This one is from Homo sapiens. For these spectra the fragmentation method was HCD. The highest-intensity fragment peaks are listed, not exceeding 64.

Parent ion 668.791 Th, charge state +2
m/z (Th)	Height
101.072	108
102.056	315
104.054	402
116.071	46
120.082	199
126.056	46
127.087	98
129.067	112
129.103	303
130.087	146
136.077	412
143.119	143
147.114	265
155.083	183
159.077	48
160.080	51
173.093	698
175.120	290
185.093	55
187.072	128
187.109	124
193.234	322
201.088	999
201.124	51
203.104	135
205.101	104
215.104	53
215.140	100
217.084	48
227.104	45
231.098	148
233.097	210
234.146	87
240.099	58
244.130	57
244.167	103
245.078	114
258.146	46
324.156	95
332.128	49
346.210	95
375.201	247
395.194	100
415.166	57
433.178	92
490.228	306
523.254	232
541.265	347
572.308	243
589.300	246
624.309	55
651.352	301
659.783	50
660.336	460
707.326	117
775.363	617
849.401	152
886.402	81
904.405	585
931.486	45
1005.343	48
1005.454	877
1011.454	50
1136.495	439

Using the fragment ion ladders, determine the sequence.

The precursor at m/z 668.791 with charge 2+ has a neutral mass of 1335.567 Da.

y series, reading in from the C-terminus, initial value water plus a proton (19.018):
y1 175.120: +156.102 = R
y3 375.201: +200.081 = a gap, perhaps A + E
y4 490.228: +115.027 = D
y5 589.300: +99.072 = V
y6 660.336: +71.036 = A
y7 775.363: +115.027 = D
y8 904.405: +129.042 = E
y9 1005.454: +101.049 = T
y10 1136.495: +131.041 = M
Gap between the last y ion and the whole peptide (MH+): 200.08 = a gap, perhaps A + E

We read the b series from the N-terminus, starting from a proton (1.007):
b2 201.088: +200.081 = a gap, perhaps A + E
b3 332.128: +131.040 = M
b4 433.178: +101.050 = T

So far the sequence reads <200.081>MTEDAVD<200.081>R, with masses in place of the unread parts.

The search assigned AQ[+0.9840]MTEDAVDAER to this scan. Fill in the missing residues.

AQ[+0.9840] accounts for the 200.081 gap (calc. 200.080).
AE accounts for the 200.081 gap (calc. 200.080).
Peptide mass: 1335.561 Da (calculated).

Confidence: almost certain
Marked peaks: 175.120: y1, 375.201: y3, 490.228: y4, 589.300: y5, 660.336: y6, 775.363: y7, 904.405: y8, 1005.454: y9, 1136.495: y10, 201.088: b2, 332.128: b3, 433.178: b4, 886.402: y8-18, 415.166: b4-18, 173.093: a2, 659.783: prec-18^2, 159.077: int. DA-28, 187.072: int. DA, 187.109: int. VD-28, 203.104: int. TE-28, 205.101: int. MT-28, 215.104: int. VD, 217.084: int. ED-28, 231.098: int. TE, 233.097: int. MT, 245.078: int. ED, 102.056: imm E, 104.054: imm M